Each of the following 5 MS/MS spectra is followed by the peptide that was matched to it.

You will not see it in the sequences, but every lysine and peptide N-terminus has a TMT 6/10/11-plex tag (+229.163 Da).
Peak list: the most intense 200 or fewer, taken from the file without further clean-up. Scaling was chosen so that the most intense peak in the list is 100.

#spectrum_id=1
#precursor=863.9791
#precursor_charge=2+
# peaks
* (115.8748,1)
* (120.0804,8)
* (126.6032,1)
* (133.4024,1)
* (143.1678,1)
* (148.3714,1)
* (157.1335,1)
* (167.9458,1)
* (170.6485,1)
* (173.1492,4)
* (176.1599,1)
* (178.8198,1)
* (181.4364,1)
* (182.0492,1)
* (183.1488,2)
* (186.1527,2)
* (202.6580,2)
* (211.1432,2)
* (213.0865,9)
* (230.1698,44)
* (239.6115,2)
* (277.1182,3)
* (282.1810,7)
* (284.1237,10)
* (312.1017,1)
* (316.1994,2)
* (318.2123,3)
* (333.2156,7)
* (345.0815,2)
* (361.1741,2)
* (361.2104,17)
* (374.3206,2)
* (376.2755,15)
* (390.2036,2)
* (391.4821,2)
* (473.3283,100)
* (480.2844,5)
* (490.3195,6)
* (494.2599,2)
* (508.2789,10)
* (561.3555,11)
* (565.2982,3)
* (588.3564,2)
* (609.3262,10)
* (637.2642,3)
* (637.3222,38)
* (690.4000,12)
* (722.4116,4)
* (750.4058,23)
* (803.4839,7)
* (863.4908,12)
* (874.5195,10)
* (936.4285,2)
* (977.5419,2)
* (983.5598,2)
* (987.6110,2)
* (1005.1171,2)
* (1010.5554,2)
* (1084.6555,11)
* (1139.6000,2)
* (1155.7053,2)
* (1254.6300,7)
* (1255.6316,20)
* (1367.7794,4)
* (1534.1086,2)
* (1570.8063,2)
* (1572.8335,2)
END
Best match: MFEIIFEDPK, probability 99%
Mods: only the fixed ones; Calculated monoisotopic mass: 1725.9417 Da; Precursor mass error: +1.1 ppm; Intensity explained: 64%; Cleavages seen: 8 of 9; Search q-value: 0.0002; Order not fixed by the main ion series: I5-F6
Marked peaks: immonium F 120.08 | internal-DP 213.09 | whole tag 230.17 | internal-FE 277.12 | a1 333.22 | b1 361.21 | y1 376.28 | internal-FEI 390.20 | y2 473.33 | a2 480.28 | b2 508.28 | y3 588.36 | a3 609.33 | b3 637.32 | a4 722.41 | b4 750.41 | y6 977.54 | b6 1010.56 | b7 1139.60 | b8 1254.63

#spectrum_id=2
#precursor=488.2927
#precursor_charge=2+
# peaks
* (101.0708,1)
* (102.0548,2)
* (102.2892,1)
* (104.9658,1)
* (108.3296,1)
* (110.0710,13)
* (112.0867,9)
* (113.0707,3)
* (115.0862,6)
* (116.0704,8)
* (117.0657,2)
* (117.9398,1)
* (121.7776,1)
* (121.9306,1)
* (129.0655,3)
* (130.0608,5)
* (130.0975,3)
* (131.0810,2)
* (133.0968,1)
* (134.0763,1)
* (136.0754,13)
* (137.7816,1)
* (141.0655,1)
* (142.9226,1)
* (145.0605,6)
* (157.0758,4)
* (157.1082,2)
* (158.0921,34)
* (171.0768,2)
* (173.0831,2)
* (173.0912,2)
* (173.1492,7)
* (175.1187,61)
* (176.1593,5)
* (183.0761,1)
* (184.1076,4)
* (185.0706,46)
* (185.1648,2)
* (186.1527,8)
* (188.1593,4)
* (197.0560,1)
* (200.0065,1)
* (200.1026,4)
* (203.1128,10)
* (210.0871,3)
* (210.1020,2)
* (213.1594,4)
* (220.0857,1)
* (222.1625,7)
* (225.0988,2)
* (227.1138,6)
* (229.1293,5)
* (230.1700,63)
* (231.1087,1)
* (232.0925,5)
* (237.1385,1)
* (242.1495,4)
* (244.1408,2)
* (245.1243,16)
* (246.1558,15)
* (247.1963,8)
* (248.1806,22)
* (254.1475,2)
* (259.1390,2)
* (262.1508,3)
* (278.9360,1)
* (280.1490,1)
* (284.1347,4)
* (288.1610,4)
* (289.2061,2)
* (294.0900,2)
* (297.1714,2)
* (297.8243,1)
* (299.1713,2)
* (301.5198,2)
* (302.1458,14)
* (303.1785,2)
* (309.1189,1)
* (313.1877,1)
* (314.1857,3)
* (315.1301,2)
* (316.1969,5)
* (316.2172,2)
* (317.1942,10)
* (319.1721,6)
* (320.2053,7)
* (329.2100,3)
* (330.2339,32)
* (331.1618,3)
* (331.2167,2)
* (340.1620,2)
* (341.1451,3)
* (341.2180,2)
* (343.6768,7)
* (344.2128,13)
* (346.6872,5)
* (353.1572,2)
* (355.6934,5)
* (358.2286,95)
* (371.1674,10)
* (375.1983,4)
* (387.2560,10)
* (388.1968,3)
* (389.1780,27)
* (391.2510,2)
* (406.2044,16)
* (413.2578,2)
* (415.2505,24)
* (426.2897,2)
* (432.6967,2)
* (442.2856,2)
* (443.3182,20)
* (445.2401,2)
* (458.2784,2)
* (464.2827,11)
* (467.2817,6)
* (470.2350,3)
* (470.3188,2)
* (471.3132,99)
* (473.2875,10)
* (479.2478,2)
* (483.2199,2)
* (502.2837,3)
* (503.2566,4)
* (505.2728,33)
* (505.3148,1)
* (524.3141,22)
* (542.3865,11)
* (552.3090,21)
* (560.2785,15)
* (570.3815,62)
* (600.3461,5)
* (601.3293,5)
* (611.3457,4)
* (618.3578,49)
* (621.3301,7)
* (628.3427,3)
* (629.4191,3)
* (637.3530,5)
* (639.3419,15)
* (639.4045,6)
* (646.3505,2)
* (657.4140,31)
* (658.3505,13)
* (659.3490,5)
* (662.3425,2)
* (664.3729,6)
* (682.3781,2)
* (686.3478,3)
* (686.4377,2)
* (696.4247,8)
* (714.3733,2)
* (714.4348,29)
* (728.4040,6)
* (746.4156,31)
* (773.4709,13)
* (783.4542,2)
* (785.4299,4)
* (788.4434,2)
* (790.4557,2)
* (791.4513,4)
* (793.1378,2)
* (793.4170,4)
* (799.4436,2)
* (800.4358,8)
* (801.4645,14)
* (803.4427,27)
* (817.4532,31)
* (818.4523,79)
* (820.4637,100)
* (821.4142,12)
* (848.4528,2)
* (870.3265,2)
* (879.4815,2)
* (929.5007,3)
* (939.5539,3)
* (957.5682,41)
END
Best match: QIVSGSR, probability 99%
Mods: only the fixed ones; Calculated monoisotopic mass: 974.5712 Da; Precursor mass error: -0.3 ppm; Intensity explained: 46%; Cleavages seen: 6 of 6; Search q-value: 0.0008; Order not fixed by the main ion series: none
Marked peaks: immonium Q 101.07 | immonium R-NH3 112.09 | internal-SG-CO 117.07 | internal-SG 145.06 | y1-H2O 157.11 | y1-NH3 158.09 | y1 175.12 | internal-IV-CO 185.16 | internal-IV 213.16 | whole tag 230.17 | internal-SGS 232.09 | y2-H2O 244.14 | y2-NH3 245.12 | y2 262.15 | y3-NH3 302.15 | y3 319.17 | a1 330.23 | internal-VSGS 331.16 | b1 358.23 | y4-H2O 388.20 | y4-NH3 389.18 | y4 406.20 | a2 443.32 | b2 471.31 | y5 505.27 | a3 542.39 | b3 570.38 | y6-H2O 600.35 | y6-NH3 601.33 | y6 618.36 | a4 629.42 | b4-H2O 639.40 | b4 657.41 | a5 686.44 | b5-H2O 696.42 | b5 714.43 | a6 773.47 | b6-H2O 783.45 | b6 801.46

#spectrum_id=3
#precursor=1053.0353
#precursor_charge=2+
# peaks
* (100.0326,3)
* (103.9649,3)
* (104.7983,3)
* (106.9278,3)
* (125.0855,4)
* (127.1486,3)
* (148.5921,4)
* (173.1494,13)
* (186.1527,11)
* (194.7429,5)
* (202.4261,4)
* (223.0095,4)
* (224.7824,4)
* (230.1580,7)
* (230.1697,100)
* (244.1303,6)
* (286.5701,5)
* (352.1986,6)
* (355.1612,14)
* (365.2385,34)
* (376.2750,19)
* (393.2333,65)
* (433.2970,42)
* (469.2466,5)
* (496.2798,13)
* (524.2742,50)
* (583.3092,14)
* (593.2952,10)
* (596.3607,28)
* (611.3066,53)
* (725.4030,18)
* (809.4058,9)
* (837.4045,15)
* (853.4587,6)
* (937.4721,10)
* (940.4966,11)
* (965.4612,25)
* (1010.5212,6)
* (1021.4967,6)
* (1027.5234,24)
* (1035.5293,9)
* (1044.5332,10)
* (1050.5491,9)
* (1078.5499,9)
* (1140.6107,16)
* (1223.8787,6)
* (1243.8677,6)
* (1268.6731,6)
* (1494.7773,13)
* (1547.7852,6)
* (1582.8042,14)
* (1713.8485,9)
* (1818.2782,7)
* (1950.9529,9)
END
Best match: YMSPEQISSQEYGK, probability 99%
Mods: only the fixed ones; Calculated monoisotopic mass: 2104.0553 Da; Precursor mass error: +0.4 ppm; Intensity explained: 78%; Cleavages seen: 12 of 13; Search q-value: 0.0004; Order not fixed by the main ion series: P4-E5
Marked peaks: whole tag 230.17 | internal-PEQ 355.16 | a1 365.24 | y1 376.28 | b1 393.23 | y2 433.30 | a2 496.28 | b2 524.27 | a3 583.31 | b3-H2O 593.30 | y3 596.36 | b3 611.31 | y4 725.40 | a5 809.41 | b5 837.40 | y5 853.46 | a6 937.47 | y6 940.50 | b6 965.46 | y7 1027.52 | parent-NH3(2+) 1044.53 | a7 1050.55 | b7 1078.55 | y8 1140.61 | y9 1268.67 | y11 1494.78

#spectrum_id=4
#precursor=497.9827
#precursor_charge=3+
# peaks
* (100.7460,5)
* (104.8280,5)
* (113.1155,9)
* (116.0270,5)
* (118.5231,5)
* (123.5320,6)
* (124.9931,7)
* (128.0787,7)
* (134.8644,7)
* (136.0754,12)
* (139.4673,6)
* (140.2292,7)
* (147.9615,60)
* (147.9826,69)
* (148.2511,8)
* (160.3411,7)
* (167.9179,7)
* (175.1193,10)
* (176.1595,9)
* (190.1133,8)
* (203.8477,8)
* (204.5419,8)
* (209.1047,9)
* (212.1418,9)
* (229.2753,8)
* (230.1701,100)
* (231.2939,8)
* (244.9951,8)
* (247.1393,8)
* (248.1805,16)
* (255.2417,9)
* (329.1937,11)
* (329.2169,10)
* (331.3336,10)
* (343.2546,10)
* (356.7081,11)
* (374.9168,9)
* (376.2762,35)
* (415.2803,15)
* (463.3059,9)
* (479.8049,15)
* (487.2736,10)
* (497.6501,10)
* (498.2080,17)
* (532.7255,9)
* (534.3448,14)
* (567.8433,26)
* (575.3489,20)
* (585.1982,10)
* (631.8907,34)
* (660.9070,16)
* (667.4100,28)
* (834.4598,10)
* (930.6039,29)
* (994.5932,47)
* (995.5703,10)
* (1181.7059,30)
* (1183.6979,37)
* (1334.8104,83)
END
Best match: LKEEASK, probability 90%
Mods: only the fixed ones; Calculated monoisotopic mass: 1490.9277 Da; Precursor mass error: -0.9 ppm; Intensity explained: 21%; Cleavages seen: 5 of 6; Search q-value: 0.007; Order not fixed by the main ion series: K2-E3
Marked peaks: whole tag 230.17 | b1 343.25 | y1 376.28 | b3(2+) 415.28 | y2 463.31 | b4(2+) 479.80 | y3 534.34 | y6(2+) 575.35

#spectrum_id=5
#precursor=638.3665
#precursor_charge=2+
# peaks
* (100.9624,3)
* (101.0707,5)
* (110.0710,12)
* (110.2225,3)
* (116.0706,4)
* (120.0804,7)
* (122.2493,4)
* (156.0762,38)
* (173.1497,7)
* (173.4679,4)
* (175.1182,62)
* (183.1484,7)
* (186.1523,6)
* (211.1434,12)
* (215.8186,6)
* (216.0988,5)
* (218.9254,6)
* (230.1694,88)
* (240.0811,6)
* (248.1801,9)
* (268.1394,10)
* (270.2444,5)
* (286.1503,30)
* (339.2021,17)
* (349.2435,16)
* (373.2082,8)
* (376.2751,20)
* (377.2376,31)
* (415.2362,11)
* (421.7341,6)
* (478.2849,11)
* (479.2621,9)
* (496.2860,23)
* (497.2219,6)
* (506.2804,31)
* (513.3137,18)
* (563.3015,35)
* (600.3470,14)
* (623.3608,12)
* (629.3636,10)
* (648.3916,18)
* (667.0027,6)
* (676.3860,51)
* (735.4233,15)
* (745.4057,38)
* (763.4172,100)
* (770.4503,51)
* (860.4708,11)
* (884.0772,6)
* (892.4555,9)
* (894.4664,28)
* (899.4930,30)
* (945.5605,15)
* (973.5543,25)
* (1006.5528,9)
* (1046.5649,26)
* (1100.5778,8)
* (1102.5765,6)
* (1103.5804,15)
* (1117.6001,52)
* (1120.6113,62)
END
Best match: FEGLSPLQR, probability 99%
Mods: only the fixed ones; Calculated monoisotopic mass: 1274.7186 Da; Precursor mass error: -0.1 ppm; Intensity explained: 64%; Cleavages seen: 8 of 8; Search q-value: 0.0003; Order not fixed by the main ion series: none
Marked peaks: immonium Q 101.07 | immonium F 120.08 | y1 175.12 | internal-PL-CO 183.15 | internal-PL 211.14 | whole tag 230.17 | y2-NH3 286.15 | internal-PLQ 339.20 | a1 349.24 | b1 377.24 | a2 478.28 | y4-NH3 496.29 | b2 506.28 | y4 513.31 | b3 563.30 | y5 600.35 | parent-H2O(2+) 629.36 | a4 648.39 | b4 676.39 | a5 735.42 | b5-H2O 745.41 | b5 763.42 | y7 770.45 | b6 860.47 | y8 899.49 | a7 945.56 | b7 973.55

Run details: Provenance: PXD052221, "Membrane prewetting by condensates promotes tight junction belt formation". The analysed material came from Canis lupus familiaris. Digestion enzyme: trypsin. Run on Orbitrap Fusion Lumos.